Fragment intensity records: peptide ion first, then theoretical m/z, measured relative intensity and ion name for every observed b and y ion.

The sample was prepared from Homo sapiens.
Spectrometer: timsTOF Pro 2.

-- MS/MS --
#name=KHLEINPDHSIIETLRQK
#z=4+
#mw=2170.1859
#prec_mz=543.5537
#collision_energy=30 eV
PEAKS
216.14, 109 = y3 2+
266.16, 197 = b2
272.68, 98 = y4 2+
275.17, 122 = y2
311.19, 133 = b5 2+
323.21, 292 = y5 2+
368.21, 191 = b6 2+
379.25, 164 = b3
387.73, 382 = y6 2+
416.74, 127 = b7 2+
431.27, 334 = y3
444.27, 233 = y7 2+
474.25, 154 = b8 2+
500.81, 111 = y8 2+
508.29, 192 = b4
542.78, 207 = b9 2+
544.33, 171 = y9 2+
544.36, 512 = y4
586.30, 566 = b10 2+
612.86, 739 = y10 2+
621.37, 385 = b5
642.84, 189 = b11 2+
645.40, 1000 = y5
670.37, 358 = y11 2+
699.38, 302 = b12 2+
718.90, 263 = y12 2+
735.41, 268 = b6
763.90, 76 = b13 2+
774.45, 732 = y6
775.92, 210 = y13 2+
814.43, 141 = b14 2+
832.46, 239 = y14 2+
832.47, 390 = b7
870.97, 104 = b15 2+
887.53, 597 = y7
896.98, 283 = y15 2+
947.49, 369 = b8
949.02, 101 = b16 2+
953.52, 135 = y16 2+
1000.61, 249 = y8
1084.55, 58 = b9
1087.65, 451 = y9
1224.71, 89 = y10
1284.67, 36 = b11
1339.73, 62 = y11
1436.79, 53 = y12

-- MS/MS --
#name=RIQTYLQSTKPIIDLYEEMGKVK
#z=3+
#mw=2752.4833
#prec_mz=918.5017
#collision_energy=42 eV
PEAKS
492.25, 331 = y8 2+
658.87, 435 = b11 2+
662.36, 427 = b5
691.38, 343 = y6
715.41, 335 = b12 2+
719.39, 226 = y12 2+
767.91, 218 = y13 2+
775.45, 414 = b6
903.50, 1000 = b7
983.49, 268 = y8
990.54, 117 = b8
1032.06, 251 = b17 2+
1096.57, 431 = y9
1162.10, 268 = b19 2+
1219.68, 322 = b10
1304.20, 352 = b22 2+
1324.68, 255 = y11
1534.82, 176 = y13

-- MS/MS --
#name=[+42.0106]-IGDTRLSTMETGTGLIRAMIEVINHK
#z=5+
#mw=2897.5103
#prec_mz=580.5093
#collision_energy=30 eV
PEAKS
426.75, 849 = y7 2+
511.30, 777 = y4
610.37, 727 = y5
662.38, 1000 = y11 2+
739.41, 331 = y6
747.43, 425 = y13 2+
797.96, 935 = y14 2+
826.47, 1000 = y15 2+
852.49, 468 = y7
876.99, 403 = y16 2+
941.51, 381 = y17 2+

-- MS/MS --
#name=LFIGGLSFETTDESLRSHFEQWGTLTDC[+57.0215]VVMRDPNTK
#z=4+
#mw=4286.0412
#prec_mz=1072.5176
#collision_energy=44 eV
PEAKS
261.16, 845 = b2
374.24, 342 = b3
431.27, 334 = b4
459.26, 1000 = y4
480.75, 334 = y8 2+
488.29, 604 = b5
574.28, 637 = y5
601.37, 845 = b6
610.30, 281 = y10 2+
688.40, 403 = b7
718.34, 374 = y12 2+
730.38, 439 = y6
835.47, 90 = b8
853.91, 331 = y15 2+
861.42, 604 = y7
946.95, 266 = y16 2+
960.49, 183 = y8
964.51, 40 = b9
996.00, 241 = b18 2+
1010.98, 327 = y17 2+
1065.56, 299 = b10
1069.53, 518 = b19 2+
1075.50, 32 = y18 2+
1134.05, 284 = b20 2+
1198.08, 263 = b21 2+
1217.57, 223 = y20 2+
1219.59, 227 = y10
1261.08, 406 = y21 2+
1281.64, 166 = b12
1334.62, 263 = y11
1435.67, 140 = y12
1497.71, 353 = b14
1534.74, 169 = b27 2+
1610.79, 151 = b15

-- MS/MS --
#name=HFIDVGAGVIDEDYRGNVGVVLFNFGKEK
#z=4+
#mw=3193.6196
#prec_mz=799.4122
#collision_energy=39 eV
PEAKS
257.13, 264 = b4 2+
276.16, 93 = y2
285.13, 584 = b2
304.67, 181 = y5 2+
306.66, 236 = b5 2+
335.17, 192 = b6 2+
370.69, 319 = b7 2+
398.22, 388 = b3
399.20, 233 = b8 2+
404.25, 80 = y3
435.23, 440 = y7 2+
448.73, 233 = b9 2+
461.27, 505 = y4
491.77, 441 = y8 2+
505.28, 192 = b10 2+
513.25, 365 = b4
541.31, 290 = y9 2+
562.79, 176 = b11 2+
590.84, 181 = y10 2+
608.34, 349 = y5
612.31, 205 = b5
619.35, 210 = y11 2+
627.31, 173 = b12 2+
668.88, 165 = y12 2+
669.34, 184 = b6
722.38, 545 = y6
740.37, 99 = b7
754.42, 160 = y14 2+
797.39, 958 = b8
844.41, 259 = b15 2+
869.45, 542 = y7
896.46, 1000 = b9
914.00, 324 = y16 2+
929.94, 169 = b17 2+
971.51, 187 = y17 2+
979.47, 262 = b18 2+
982.54, 545 = y8
1007.98, 267 = b19 2+
1009.55, 75 = b10
1036.03, 226 = y18 2+
1057.52, 443 = b20 2+
1081.60, 332 = y9
1093.55, 573 = y19 2+
1107.05, 476 = b21 2+
1124.57, 127 = b11
1150.09, 311 = y20 2+
1163.59, 334 = b22 2+
1180.67, 77 = y10
1199.62, 265 = y21 2+
1228.13, 223 = y22 2+
1237.69, 29 = y11
1253.62, 96 = b12
1263.65, 140 = y23 2+
1292.16, 132 = y24 2+
1294.15, 116 = b24 2+
1336.76, 41 = y12
1341.70, 181 = y25 2+
1368.64, 103 = b13
1396.20, 117 = b26 2+
1399.21, 125 = y26 2+

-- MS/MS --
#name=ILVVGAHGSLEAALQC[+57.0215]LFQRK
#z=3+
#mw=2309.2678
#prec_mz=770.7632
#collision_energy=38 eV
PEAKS
227.18, 431 = b2
326.24, 269 = b3
425.31, 356 = b4
426.23, 398 = y6 2+
431.27, 306 = y3
482.33, 426 = b5
538.81, 491 = b11 2+
546.80, 671 = y8 2+
553.37, 435 = b6
574.33, 606 = b12 2+
578.34, 648 = y4
582.32, 306 = y9 2+
609.85, 301 = b13 2+
666.39, 444 = b14 2+
690.43, 778 = b7
691.42, 352 = y5
782.42, 65 = y13 2+
834.48, 218 = b9
851.46, 319 = y6
879.46, 356 = y15 2+
914.98, 292 = y16 2+
943.49, 625 = y17 2+
947.57, 269 = b10
979.51, 806 = y7
993.02, 889 = y18 2+
1042.56, 1000 = y19 2+
1076.61, 310 = b11
1092.60, 241 = y8
1099.10, 278 = y20 2+
1147.65, 528 = b12
1163.64, 338 = y9
1218.68, 435 = b13
1234.67, 324 = y10
1331.77, 333 = b14

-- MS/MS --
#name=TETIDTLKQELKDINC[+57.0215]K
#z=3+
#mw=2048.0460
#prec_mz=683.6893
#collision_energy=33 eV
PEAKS
307.14, 356 = y2
332.15, 437 = b3
389.20, 453 = y6 2+
421.19, 627 = y3
445.23, 449 = b4
445.74, 487 = y7 2+
534.27, 271 = y4
560.26, 411 = b5
574.29, 432 = y9 2+
580.30, 652 = b10 2+
638.34, 381 = y10 2+
649.30, 432 = y5
694.88, 551 = y11 2+
700.89, 360 = b12 2+
745.41, 267 = y12 2+
777.39, 652 = y6
802.92, 1000 = y13 2+
859.46, 801 = y14 2+
890.48, 212 = y7
902.48, 347 = b8
909.99, 966 = y15 2+
974.51, 305 = y16 2+
1019.52, 161 = y8
1147.58, 394 = y9
1159.58, 51 = b10
1272.67, 263 = b11
1489.80, 203 = y12
1604.83, 343 = y13

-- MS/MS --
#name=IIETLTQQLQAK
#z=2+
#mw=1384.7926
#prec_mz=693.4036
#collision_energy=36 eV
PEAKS
356.22, 510 = b3
457.27, 526 = b4
459.29, 1000 = y4
570.35, 448 = b5
587.35, 325 = y5
671.40, 593 = b6
715.41, 454 = y6
799.46, 278 = b7
816.46, 778 = y7
927.51, 345 = b8
929.54, 500 = y8
1030.59, 381 = y9
1040.60, 67 = b9
1159.63, 964 = y10
1239.69, 505 = b11
1272.72, 392 = y11

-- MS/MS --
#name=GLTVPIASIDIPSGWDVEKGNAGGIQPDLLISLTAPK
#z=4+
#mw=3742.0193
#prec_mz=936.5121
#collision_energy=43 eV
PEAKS
244.17, 693 = y2
272.16, 858 = b3
371.23, 453 = b4
581.37, 467 = b6
584.35, 613 = y11 2+
616.37, 382 = y6
648.38, 471 = y12 2+
652.40, 355 = b7
704.92, 307 = y13 2+
729.45, 1000 = y7
739.43, 116 = b8
842.53, 347 = y8
852.52, 222 = b9
947.04, 387 = y19 2+
955.62, 231 = y9
967.55, 396 = b10
1070.65, 227 = y10
1080.63, 191 = b11
1111.08, 533 = b22 2+
1167.70, 373 = y11
1168.10, 920 = b24 2+
1177.68, 276 = b12
1224.64, 431 = b25 2+
1240.16, 369 = y24 2+
1264.71, 351 = b13
1295.76, 44 = y12
1321.74, 222 = b14
1332.21, 467 = y26 2+
1388.75, 355 = y27 2+
1394.71, 453 = b28 2+
1546.32, 653 = y30 2+